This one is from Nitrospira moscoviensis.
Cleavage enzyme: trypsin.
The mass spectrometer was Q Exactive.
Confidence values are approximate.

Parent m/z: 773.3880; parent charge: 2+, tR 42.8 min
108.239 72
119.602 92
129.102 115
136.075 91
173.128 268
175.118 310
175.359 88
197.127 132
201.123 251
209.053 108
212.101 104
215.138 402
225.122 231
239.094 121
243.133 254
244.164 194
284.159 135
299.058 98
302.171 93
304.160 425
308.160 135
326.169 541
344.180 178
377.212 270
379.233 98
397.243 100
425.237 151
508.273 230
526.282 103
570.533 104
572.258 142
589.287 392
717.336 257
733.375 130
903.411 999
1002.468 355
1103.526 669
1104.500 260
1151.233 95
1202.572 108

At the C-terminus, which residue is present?
Arginine (R)

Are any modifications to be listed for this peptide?
No modification to report.

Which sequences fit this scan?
{"ELTVTVGEQPDTTR": 0.99}

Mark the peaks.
[(173.13, "internal TV-CO"), (175.12, "y1"), (201.12, "internal TV"), (215.14, "a2"), (225.12, "b2-H2O"), (243.13, "b2"), (284.16, "internal TVT-H2O"), (302.17, "internal TVT"), (326.17, "b3-H2O"), (344.18, "b3"), (377.21, "y3"), (425.24, "b4-H2O"), (526.28, "b5-H2O"), (572.26, "y5-NH3"), (589.29, "y5"), (903.41, "y8"), (1103.53, "y10")]

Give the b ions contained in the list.
b2 and b3.

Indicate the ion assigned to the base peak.
The m/z 903.411 peak is y8, meaning the last 8 residues (GEQPDTTR), charge 1+.

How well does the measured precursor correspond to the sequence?
The computed m/z is 773.3914; the error is therefore -4.4 ppm.

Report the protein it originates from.
Putative periplasmic serine endoprotease DegP-like (NITMOv2_0222, A0A0K2G6R1), residues 375 to 388.